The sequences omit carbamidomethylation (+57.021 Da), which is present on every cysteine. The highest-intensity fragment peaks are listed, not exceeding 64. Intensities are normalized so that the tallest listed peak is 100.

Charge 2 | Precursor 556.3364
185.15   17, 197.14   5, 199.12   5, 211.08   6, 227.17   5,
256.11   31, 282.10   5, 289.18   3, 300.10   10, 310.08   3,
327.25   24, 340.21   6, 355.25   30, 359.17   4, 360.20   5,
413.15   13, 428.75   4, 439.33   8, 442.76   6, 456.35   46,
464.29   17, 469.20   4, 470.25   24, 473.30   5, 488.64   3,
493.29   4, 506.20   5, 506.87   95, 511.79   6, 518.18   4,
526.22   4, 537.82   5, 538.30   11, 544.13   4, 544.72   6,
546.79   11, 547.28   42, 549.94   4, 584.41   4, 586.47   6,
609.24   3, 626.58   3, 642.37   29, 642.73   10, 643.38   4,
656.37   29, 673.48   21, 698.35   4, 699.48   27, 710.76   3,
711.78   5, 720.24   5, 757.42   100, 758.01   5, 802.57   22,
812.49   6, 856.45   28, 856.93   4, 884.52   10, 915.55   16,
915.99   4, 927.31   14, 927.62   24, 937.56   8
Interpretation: VPLESILAAAK, firm
Mods: none
Chemical formula: C51H90N12O15
Matched intensity: 35%
Observed mass: 1110.658 Da
Stretches of unproven order: A9-K11
Peak assignments:
197.14 → b2
289.18 → y3
360.20 → y4
439.33 → b4
456.35 → y5-NH3
473.30 → y5
506.87 → y10 2+
526.22 → b5
547.28 → precursor-H2O 2+
586.47 → y6
656.37 → y7-NH3
673.48 → y7
802.57 → y8
915.55 → y9

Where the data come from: Sample from Prymnesium parvum. Sample details: strain: 12B1; material: lyophilized cell pellet; extract: tryptic peptides (urea/SDS lysate). Digestion enzyme: trypsin. MS2 spectra: CID, acquired on Orbitrap Fusion. Fragment m/z values are accurate only to about 0.5.